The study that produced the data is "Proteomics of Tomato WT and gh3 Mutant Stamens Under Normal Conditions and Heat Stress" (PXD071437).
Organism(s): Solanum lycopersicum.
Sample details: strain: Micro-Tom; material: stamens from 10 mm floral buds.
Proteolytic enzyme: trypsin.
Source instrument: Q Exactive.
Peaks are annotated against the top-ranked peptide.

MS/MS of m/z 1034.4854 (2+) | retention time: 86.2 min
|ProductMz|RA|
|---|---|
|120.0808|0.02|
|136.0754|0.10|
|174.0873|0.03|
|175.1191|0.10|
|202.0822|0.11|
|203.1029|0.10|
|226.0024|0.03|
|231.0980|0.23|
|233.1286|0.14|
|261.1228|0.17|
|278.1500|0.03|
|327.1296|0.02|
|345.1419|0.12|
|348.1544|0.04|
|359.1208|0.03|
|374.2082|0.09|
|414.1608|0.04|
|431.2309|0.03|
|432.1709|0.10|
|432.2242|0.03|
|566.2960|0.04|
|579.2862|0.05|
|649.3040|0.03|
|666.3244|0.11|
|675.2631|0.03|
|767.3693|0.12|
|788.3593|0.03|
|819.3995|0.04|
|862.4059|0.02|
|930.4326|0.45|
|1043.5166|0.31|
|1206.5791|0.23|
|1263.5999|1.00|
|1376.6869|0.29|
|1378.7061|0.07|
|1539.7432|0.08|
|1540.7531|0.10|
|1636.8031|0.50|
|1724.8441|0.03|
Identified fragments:
- imm F, 120.0808
- imm Y, 136.0754
- int NS-CO, 174.0873
- y1, 175.1191
- int NS, 202.0822
- a2, 203.1029
- b2, 231.0980
- int PY-CO, 233.1286
- int PY, 261.1228
- b3-H2O, 327.1296
- b3, 345.1419
- int SPY, 348.1544
- int PYL, 374.2082
- b4-H2O, 414.1608
- int PYLG, 431.2309
- b4, 432.1709
- y3, 432.2242
- y4, 579.2862
- y5, 666.3244
- b6-NH3, 675.2631
- y6, 767.3693
- y7, 930.4326
- y8, 1043.5166
- y9, 1206.5791
- y10, 1263.5999
- y11, 1376.6869
- y12, 1539.7432
- y12 iso1, 1540.7531
- y13, 1636.8031
Peptide call: TENSPYLGYIYTSFQER
Confidence: firm
Modified residues: none; Elemental formula: C94H134N22O31; Explained intensity: 93%; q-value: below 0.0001; Protein's organism: Solanum lycopersicum; Measured neutral mass: 2066.956 Da; Residues whose order the peaks leave open: T1-E2, Q15-E16